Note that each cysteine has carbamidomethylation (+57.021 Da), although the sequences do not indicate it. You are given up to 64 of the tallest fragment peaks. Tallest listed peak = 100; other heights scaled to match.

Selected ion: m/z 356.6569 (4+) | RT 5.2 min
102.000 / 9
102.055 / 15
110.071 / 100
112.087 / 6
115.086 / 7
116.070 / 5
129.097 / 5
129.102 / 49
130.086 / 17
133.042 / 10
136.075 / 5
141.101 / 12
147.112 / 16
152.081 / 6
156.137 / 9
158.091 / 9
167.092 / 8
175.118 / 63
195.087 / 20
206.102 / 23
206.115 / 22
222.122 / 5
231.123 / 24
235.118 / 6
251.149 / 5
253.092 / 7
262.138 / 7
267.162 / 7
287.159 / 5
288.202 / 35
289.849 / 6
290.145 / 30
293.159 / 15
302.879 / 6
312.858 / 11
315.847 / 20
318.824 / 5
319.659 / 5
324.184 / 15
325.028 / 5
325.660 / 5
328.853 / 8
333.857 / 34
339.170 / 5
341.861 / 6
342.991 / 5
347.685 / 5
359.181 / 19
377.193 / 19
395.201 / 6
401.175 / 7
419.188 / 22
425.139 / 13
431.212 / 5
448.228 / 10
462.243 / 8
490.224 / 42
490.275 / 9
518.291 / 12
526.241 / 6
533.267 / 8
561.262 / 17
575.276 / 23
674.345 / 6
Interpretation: CPASM[+15.9949]PHEVHDK (prob. 0.90)
Chemical formula: C58H90N18O20S2
Monoisotopic mass: 1422.6020 Da
Precursor error: -2.5 ppm
Explained intensity: 23%
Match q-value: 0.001
Source protein: Coiled-coil domain-containing protein 141 (Ccdc141, E9Q8Q6)
Position in protein: 1320-1331
Precursor neutral mass: 1422.598 Da
Ions assigned:
110.071 → Imm-H
129.102 → y1-H2O
130.086 → y1-NH3
147.112 → y1
102.055 → Imm-E
133.042 → a1
262.138 → y2
431.212 → y7++

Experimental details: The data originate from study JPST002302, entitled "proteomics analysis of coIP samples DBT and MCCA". organism=Mus musculus. Sample details: genotype: wild type; treatment: anti-DBT antibody pull-down. Proteins were subjected to digestion with trypsin. Note that the data were acquired on Q Exactive with HCD fragmentation.